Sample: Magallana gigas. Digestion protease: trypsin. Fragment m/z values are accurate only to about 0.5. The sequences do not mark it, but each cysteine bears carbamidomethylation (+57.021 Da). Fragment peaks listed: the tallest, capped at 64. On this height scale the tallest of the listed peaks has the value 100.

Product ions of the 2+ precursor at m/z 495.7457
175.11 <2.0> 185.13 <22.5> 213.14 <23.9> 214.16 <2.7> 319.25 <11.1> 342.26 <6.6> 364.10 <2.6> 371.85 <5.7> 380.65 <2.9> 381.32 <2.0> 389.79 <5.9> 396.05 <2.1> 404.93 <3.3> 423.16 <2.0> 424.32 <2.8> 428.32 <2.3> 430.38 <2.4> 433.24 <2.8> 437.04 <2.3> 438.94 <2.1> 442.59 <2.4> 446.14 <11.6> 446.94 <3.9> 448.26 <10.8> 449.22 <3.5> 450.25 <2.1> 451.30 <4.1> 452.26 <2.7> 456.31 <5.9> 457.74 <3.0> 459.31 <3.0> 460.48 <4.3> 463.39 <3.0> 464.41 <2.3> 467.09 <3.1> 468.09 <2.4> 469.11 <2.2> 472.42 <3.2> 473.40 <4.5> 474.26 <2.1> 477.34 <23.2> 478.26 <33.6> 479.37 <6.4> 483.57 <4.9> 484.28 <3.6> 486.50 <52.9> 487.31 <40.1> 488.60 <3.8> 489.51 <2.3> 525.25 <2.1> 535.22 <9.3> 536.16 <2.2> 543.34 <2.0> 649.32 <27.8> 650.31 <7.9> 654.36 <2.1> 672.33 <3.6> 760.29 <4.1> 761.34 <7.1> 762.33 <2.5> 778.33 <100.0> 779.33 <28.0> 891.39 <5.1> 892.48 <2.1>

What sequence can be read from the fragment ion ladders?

Neutral precursor mass: 989.477 Da, from m/z 495.7457 at charge 2+.

y series, read from the C-terminus, beginning at water plus a proton (19.018):
y1 175.11: +156.09 = R
y3 319.25: +144.14 = a gap that fits G + S (order open)
y4 448.26: +129.01 = E
y5 535.22: +86.96 = S
y6 649.32: +114.10 = N
y7 778.33: +129.01 = E
y8 891.39: +113.06 = L/I
What remains between the final y ion and the whole peptide (MH+)? 99.09 = V

Starting from a proton (1.007), the b series reads from the N-terminus:
b2 213.14: +212.13 = a gap that fits D + P, or L/I + V (order open)
b3 342.26: +129.12 = E
b4 456.31: +114.05 = N
b5 543.34: +87.03 = S
b6 672.33: +128.99 = E
Going from the last b ion to the whole peptide (MH+ minus water): 300.14 = a gap that fits H + Y, or N + W (order open)

That gives VLENSE[144.14 Da]R; these steps do not settle the rest. Leu and Ile weigh the same, so both are written L.

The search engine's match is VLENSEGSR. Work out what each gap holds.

144.14 Da is GS, whose residues add up to 144.053.
Total: 989.478 Da calculated, 989.477 Da from the precursor.

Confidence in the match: confident
Assignments:
mz,ion
175.11,y1
319.25,y3
448.26,y4
535.22,y5
649.32,y6
778.33,y7
891.39,y8
446.14,y8++
213.14,b2
342.26,b3
456.31,b4
543.34,b5
672.33,b6
760.29,y7-H2O
761.34,y7-NH3
525.25,b5-H2O
654.36,b6-H2O
185.13,a2
428.32,a4
486.50,prec-H2O++
449.22,y4 iso1
536.16,y5 iso1
650.31,y6 iso1
762.33,y7-NH3 iso1
779.33,y7 iso1
892.48,y8 iso1